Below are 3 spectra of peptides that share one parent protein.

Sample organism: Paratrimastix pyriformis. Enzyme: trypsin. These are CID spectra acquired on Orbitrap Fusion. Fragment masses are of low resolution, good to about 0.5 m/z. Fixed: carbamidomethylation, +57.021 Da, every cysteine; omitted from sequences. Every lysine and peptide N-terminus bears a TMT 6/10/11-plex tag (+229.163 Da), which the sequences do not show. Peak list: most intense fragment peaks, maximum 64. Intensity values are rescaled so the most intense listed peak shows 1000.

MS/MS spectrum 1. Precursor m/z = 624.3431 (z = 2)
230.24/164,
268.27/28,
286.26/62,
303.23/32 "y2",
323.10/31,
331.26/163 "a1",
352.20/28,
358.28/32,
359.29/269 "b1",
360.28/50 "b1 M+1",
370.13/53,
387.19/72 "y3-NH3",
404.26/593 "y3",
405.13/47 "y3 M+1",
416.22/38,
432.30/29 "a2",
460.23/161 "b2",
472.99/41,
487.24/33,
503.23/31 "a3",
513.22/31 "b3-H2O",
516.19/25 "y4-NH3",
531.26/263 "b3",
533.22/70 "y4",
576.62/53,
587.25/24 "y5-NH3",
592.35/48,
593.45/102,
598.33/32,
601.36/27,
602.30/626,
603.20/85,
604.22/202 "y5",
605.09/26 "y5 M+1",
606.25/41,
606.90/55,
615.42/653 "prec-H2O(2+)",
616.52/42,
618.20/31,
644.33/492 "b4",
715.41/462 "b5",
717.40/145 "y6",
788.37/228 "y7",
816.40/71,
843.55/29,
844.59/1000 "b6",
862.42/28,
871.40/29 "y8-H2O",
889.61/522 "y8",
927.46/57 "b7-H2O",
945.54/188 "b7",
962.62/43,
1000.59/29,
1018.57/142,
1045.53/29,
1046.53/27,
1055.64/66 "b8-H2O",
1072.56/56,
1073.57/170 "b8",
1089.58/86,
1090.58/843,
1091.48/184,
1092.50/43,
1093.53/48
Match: ETALAETQR
Match confidence: almost certain, 99%

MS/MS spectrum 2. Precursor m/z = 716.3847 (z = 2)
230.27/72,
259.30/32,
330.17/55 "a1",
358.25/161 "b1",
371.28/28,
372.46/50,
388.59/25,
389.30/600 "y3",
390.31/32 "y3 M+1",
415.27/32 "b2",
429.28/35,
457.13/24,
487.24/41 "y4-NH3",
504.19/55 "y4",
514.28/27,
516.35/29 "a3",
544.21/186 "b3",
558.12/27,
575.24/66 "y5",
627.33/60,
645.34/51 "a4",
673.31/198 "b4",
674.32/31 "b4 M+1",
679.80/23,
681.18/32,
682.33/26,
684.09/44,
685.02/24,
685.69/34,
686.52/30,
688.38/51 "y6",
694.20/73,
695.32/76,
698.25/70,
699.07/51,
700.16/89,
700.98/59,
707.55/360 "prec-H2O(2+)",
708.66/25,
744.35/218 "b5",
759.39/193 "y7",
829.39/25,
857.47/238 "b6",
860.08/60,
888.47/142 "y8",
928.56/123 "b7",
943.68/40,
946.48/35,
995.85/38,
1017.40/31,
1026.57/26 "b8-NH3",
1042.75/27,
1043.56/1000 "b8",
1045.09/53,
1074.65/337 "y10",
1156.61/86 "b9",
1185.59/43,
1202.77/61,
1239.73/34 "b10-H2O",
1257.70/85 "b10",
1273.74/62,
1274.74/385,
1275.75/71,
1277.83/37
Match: QGEEAIADLTR
Match confidence: almost certain, 99%

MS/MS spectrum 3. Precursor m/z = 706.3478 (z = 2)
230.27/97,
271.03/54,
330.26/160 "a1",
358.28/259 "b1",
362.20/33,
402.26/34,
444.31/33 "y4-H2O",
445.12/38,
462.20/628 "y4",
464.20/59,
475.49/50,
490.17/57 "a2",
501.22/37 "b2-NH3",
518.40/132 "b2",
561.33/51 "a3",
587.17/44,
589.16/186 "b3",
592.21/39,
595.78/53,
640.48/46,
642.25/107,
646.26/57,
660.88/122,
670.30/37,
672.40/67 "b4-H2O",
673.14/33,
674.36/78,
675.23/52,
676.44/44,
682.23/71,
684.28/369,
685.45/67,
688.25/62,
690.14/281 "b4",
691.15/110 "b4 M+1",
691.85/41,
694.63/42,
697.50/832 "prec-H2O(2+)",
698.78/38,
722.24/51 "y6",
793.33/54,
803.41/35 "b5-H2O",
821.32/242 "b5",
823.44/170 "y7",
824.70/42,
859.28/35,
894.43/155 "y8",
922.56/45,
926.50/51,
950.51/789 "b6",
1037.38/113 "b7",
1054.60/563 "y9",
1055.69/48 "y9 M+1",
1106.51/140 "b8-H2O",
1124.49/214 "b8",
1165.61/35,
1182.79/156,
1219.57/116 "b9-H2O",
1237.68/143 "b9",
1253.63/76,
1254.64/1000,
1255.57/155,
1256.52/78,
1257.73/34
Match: QCATMESSLR
Match confidence: almost certain, 99%

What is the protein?
Uncharacterized protein (PAPYR_341, A0ABQ8UZ97).